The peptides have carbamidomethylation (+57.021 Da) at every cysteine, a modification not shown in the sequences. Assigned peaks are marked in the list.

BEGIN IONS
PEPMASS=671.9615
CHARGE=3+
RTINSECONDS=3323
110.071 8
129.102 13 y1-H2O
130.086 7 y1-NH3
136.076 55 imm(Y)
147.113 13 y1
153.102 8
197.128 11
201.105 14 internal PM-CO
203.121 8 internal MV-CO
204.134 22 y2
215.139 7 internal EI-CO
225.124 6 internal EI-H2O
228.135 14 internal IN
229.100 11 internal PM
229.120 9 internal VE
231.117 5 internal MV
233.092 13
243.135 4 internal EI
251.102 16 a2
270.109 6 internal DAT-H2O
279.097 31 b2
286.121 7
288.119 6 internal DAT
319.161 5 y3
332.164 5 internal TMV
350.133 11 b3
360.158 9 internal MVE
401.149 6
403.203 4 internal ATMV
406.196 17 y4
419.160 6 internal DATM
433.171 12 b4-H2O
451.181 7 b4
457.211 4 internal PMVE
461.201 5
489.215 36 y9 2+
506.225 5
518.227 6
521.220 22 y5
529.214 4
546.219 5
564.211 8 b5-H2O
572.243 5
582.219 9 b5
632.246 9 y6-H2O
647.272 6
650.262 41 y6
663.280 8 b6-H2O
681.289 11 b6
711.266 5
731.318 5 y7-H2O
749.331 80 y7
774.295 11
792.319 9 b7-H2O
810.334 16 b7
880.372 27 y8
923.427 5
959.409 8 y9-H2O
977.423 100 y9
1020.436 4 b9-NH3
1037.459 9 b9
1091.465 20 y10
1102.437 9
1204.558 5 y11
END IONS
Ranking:
* YDATMVEINPMVEDSDGK 0.99
Modified residues: none | Chemical formula: C84H132N20O33S2 | Monoisotopic mass: 2012.8707 Da | Mass error: -4.0 ppm | Bonds covered: 16 of 17 | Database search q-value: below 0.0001 | Organism: Mus musculus | Precursor neutral mass: 2012.863 Da | Residues the ladder does not order: Y1-D2

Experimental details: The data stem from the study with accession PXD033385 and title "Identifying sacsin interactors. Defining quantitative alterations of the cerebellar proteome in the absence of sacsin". Organisms in this study: Homo sapiens and Mus musculus. The digesting enzyme was trypsin. Fragmentation was carried out by HCD.